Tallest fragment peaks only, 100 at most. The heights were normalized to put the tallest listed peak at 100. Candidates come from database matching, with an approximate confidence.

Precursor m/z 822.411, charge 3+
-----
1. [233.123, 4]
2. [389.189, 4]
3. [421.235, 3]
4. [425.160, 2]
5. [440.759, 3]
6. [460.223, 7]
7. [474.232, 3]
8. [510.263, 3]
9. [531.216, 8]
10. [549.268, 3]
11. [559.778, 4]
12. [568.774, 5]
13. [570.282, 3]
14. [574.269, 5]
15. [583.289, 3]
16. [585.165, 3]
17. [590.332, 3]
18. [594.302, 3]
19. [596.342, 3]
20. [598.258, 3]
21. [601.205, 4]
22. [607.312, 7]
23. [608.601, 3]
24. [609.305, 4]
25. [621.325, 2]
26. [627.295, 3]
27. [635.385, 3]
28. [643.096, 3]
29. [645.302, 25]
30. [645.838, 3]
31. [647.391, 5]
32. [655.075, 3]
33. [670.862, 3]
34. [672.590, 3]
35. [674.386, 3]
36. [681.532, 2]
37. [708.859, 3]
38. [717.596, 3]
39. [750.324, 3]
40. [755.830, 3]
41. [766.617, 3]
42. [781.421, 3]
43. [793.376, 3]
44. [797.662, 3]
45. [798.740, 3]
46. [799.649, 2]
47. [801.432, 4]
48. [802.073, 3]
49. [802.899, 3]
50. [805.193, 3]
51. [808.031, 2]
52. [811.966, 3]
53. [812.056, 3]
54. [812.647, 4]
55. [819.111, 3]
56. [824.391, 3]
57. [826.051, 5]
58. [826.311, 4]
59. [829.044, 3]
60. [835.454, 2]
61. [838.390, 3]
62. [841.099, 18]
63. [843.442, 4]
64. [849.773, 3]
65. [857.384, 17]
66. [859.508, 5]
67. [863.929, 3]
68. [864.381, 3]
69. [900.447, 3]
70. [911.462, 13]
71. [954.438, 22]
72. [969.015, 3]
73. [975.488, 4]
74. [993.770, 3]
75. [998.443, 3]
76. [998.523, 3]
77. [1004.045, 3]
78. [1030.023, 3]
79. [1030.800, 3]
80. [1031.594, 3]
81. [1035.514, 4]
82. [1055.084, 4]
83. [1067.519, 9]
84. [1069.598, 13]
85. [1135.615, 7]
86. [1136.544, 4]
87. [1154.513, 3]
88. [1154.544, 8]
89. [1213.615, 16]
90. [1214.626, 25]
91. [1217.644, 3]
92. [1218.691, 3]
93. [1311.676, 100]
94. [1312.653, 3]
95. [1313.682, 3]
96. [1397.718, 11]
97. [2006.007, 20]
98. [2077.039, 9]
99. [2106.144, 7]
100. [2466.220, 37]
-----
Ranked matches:
#1 LAGM[Oxidation]AGGAPDPLSPPPFELEHAFK (0.90)
Formula: C113H169N27O33S | Theoretical neutral mass: 2464.2097 Da | Share of listed intensity explained: 42% | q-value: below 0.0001 | Protein match: DNA mismatch repair protein MutS (mutS, Q9AC54) | Location: 397-420 | Organism: Caulobacter vibrioides | Observed mass: 2464.211 Da | Order taken from the database: L1-M4, P9-D10, P15-K24
Assignments:
| m/z | ion |
|---|---|
| 1311.676 | y11 |
| 645.302 | b8 |
| 1214.626 | y10 |
| 954.438 | b11 |
| 2006.007 | y19 |
| 857.384 | b10 |
| 1067.519 | b12 |
| 2077.039 | y20 |
| 1154.544 | b13 |
| 607.312 | internal PDPLSP |
| 460.223 | b5 |
| 574.269 | b7 |
| 389.189 | b4 |
| 1136.544 | b13-H2O |
| 627.295 | b8-H2O |
| 1030.023 | y20-H2O(2+) |

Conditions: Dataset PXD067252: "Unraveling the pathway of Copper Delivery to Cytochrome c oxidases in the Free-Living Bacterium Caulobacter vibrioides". Species: Caulobacter vibrioides NA1000. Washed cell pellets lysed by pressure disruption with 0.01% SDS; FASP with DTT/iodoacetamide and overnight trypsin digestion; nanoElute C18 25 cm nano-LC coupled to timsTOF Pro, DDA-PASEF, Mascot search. Recorded for this sample: strain: NA1000; material: whole cells. Proteolysis: trypsin. Measured on timsTOF Pro.